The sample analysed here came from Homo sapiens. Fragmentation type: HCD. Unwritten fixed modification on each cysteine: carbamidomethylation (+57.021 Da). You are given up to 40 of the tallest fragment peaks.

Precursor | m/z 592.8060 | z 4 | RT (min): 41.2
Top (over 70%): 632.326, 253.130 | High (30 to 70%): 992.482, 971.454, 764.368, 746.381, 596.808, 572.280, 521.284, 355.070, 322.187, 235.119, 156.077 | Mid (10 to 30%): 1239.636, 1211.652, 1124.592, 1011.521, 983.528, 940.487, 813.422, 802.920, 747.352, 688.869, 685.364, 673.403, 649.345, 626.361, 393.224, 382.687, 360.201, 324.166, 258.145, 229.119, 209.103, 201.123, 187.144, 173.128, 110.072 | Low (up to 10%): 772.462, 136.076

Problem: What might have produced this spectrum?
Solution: AHLAQQDLDLAAEREAALQAPH
ID confidence: almost certain

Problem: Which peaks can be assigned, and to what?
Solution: [(253.13, "y2"), (632.33, "y12++"), (764.37, "b7"), (746.38, "y14++"), (235.12, "y2-H2O"), (596.81, "y11++"), (156.08, "y1"), (322.19, "b3"), (521.28, "b5"), (992.48, "b9"), (209.10, "b2"), (688.87, "y13++"), (393.22, "b4"), (201.12, "int. DL-CO"), (110.07, "immonium H"), (324.17, "y3"), (382.69, "b7++"), (649.35, "b6"), (229.12, "int. DL"), (802.92, "y15++")]

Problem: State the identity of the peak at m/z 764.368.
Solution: It is b7 at m/z 764.368: the first 7 residues (AHLAQQD), charge 1+.